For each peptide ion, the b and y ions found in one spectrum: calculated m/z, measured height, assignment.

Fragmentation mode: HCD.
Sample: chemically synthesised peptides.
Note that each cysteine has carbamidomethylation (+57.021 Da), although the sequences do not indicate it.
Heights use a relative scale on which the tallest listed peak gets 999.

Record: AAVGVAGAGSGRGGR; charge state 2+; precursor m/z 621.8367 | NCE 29
143.08 160 b2
175.12 340 y1
242.15 170 b3
289.16 320 y3
299.17 999 b4
359.19 70 y8²⁺
387.70 170 y9²⁺
398.24 599 b5
423.22 290 y10²⁺
469.28 310 b6
472.75 220 y11²⁺
501.27 779 y12²⁺
502.28 110 y5
526.30 140 b7
550.80 939 y13²⁺
586.32 240 y14²⁺
597.34 190 b8
646.34 360 y7
717.38 100 y8
774.40 599 y9
845.43 869 y10
944.50 100 y11
954.51 190 b12
1001.52 190 y12
1068.55 190 b14

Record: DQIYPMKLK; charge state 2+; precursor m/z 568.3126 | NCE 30
147.11 70 y1
244.09 999 b2
260.20 40 y2
308.70 30 y5²⁺
357.18 290 b3
388.29 60 y3
390.23 30 y6²⁺
510.80 20 y8²⁺
519.33 40 y4
616.39 629 y5
779.45 589 y6
892.53 370 y7
989.51 20 b8

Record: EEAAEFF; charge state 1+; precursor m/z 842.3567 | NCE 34
166.09 412 y1
259.09 602 b2
313.15 428 y2
330.13 999 b3
401.17 491 b4
530.21 317 b5

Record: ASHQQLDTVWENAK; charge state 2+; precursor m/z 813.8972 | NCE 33
147.11 759 y1
218.15 769 y2
296.14 889 b3
332.19 849 y3
424.19 639 b4
441.21 200 b8²⁺
461.24 549 y4
552.25 579 b5
647.31 999 y5
648.30 370 b11²⁺
665.34 340 b6
666.33 130 y11²⁺
734.86 749 y12²⁺
740.84 80 b13²⁺
746.38 170 y6
778.38 210 y13²⁺
780.36 290 b7
847.43 330 y7
881.41 270 b8
962.46 899 y8
980.48 490 b9
1075.54 440 y9
1166.56 200 b10
1203.60 420 y10
1295.60 130 b11
1331.66 280 y11
1409.64 100 b12

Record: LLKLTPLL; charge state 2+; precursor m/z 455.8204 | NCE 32
132.10 999 y1
227.18 170 b2
245.19 140 y2
285.20 40 b5²⁺
333.73 380 b6²⁺
342.24 350 y3
355.27 110 b3
443.29 100 y4
468.35 160 b4
569.40 639 b5
666.45 250 b6
684.47 410 y6
779.54 200 b7
797.55 170 y7

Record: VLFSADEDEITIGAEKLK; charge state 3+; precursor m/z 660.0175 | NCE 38
147.11 260 y1
213.16 619 b2
260.20 210 y2
360.23 40 b3
388.29 290 y3
447.26 20 b4
517.33 160 y4
588.37 120 y5
633.32 30 b6
645.39 999 y6
673.36 30 y12²⁺
730.88 30 y13²⁺
758.48 410 y7
766.40 30 y14²⁺
809.91 60 y15²⁺
859.52 779 y8
883.45 30 y16²⁺
972.61 250 y9
1101.65 150 y10
1216.68 180 y11
1345.72 70 y12
1460.75 70 y13
1461.71 30 b14
1531.79 30 y14
1618.82 30 y15

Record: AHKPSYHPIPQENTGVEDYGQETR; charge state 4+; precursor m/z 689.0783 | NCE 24
175.12 60 y1
209.10 140 b2
267.14 30 y4²⁺
276.17 120 y2
295.65 20 y5²⁺
337.20 70 b3
377.18 110 y6²⁺
405.21 150 y3
411.21 50 b7²⁺
434.69 50 y7²⁺
459.73 20 b8²⁺
499.21 120 y8²⁺
500.58 50 b13³⁺
516.27 160 b9²⁺
533.27 150 y4
534.27 210 b14³⁺
548.75 50 y9²⁺
553.27 170 b15³⁺
586.30 90 b16³⁺
590.29 829 y5
627.78 40 y11²⁺
628.83 80 b11²⁺
629.31 160 b17³⁺
667.65 180 b18³⁺
693.35 150 b12²⁺
722.01 20 b19³⁺
741.02 30 b20³⁺
750.37 270 b13²⁺
753.35 340 y6
800.90 130 b14²⁺
821.41 120 b7
829.41 999 b15²⁺
860.40 30 b23³⁺
868.38 549 y7
878.94 480 b16²⁺
943.46 100 b17²⁺
997.42 719 y8
1000.98 320 b18²⁺
1031.54 70 b9
1096.49 80 y9
1153.51 120 y10
1254.56 20 y11

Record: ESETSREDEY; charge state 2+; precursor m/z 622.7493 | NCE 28
182.08 999 y1
217.08 235 b2
311.12 71 y2
346.12 59 b3
426.15 47 y3
450.19 59 y7²⁺
514.71 47 y8²⁺
532.21 47 b9²⁺
690.31 82 b6
711.29 200 y5
798.33 552 y6
899.37 717 y7
934.37 270 b8
1028.42 623 y8
1063.42 423 b9
1115.45 118 y9